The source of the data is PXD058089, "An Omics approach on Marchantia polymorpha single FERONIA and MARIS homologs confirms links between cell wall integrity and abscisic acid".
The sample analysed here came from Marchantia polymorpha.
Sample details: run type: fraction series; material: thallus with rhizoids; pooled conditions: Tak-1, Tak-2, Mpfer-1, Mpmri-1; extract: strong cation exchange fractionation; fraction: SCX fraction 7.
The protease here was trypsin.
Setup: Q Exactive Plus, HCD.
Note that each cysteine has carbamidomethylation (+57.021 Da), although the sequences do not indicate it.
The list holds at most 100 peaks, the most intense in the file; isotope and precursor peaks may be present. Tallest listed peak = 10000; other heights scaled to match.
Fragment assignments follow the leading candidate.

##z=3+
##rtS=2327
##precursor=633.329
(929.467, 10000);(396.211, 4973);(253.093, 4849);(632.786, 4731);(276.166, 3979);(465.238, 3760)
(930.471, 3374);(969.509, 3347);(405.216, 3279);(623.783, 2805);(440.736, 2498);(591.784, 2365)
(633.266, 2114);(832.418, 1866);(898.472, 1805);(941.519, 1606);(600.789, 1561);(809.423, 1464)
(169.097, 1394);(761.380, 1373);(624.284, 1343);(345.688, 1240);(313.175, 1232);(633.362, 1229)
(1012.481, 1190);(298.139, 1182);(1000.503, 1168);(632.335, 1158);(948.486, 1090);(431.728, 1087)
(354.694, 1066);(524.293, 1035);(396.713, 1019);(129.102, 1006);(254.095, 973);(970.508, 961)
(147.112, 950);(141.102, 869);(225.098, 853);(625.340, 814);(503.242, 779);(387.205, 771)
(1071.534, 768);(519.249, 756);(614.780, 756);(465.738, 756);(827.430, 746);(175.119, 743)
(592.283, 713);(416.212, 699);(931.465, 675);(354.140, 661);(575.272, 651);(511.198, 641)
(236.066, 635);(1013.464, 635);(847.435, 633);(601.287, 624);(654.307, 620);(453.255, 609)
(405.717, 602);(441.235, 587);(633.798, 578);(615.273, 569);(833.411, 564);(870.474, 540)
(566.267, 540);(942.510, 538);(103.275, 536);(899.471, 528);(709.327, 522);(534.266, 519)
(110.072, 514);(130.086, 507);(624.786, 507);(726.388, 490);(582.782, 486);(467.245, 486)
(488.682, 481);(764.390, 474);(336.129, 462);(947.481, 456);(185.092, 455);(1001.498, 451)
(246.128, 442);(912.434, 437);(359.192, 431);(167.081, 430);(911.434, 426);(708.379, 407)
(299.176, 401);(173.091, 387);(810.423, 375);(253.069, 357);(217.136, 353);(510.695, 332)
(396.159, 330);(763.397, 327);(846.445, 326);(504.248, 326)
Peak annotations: y1 (175.119) | y2 (276.166) | y4 (519.249) | y6 (761.380) | y7 (832.418) | y8 (929.467) | y8^2 (465.238) | y9 (1000.503) | y10 (1071.534) | b4 (453.255) | b5 (524.293) | b6 (625.340) | b6^2 (313.175) | b7 (726.388) | b8 (827.430) | b9 (898.472) | b10 (969.509) | y8-17 (912.434) | b7-18 (708.379) | b7-18^2 (354.694) | b8-18 (809.423) | b8-18^2 (405.216) | b9-18^2 (440.736) | a9 (870.474) | a10 (941.519) | AP-28 internal (141.102) | AP internal (169.097) | AT internal (173.091) | PAE internal (298.139) | PAEIQD internal (654.307) | b8-18^2 13C (405.717) | b9-18^2 13C (441.235) | y8^2 13C (465.738) | b8-18 13C (810.423) | b9 13C (899.471) | y8 13C (930.471) | b10 13C (970.508) | y9 13C (1001.498)
Candidate sequences: {"RAPQATTTAAPAEIQDTR": "firm, 99%"}
Explained intensity: 49%; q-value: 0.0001; Stretches of unproven order: R1-Q4, E13-I14, Q15-D16
Probably co-isolated: DHTM(ox)FLSGPDK, charge 2, m/z 632.29; its peaks: y1 (147.112) | b2 (253.093) | b3 (354.140) | y3 (359.192) | y4 (416.212) | y5 (503.242) | y7 (763.397)